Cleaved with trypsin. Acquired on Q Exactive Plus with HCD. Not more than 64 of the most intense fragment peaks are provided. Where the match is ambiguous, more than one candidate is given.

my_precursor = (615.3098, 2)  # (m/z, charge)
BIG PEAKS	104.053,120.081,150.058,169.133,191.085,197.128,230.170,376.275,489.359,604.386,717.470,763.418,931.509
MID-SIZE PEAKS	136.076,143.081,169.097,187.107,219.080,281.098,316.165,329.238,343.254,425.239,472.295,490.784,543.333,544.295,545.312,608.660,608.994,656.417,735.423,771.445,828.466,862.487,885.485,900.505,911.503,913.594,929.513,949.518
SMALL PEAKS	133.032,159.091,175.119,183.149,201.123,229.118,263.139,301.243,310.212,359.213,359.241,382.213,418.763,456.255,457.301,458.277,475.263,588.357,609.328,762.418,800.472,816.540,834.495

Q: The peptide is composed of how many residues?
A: 9 residues in total.

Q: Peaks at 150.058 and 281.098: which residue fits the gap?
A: The gap comes to 131.040. The residue that fits is methionine (M), residue mass 131.040.

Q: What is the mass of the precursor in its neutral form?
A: Take the m/z, subtract 1.00728, multiply what remains by 2, and you get 1228.605 Da.

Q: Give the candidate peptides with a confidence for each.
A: [TMT6plex]-VSEAFVSMM [almost certain]

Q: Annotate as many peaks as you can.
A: 150.058 [y1 +M] | 281.098 [y2 +M] | 329.238 [b1 +[TMT6plex]-V] | 545.312 [b3 +SE] | 763.418 [b5 +AF] | 862.487 [b6 +V] | 949.518 [b7 +S] | 931.509 [b7-18] | 301.243 [a1] | 735.423 [a5] | 834.495 [a6] | 104.053 [imm(M)] | 120.081 [imm(F)] | 230.170 [whole tag]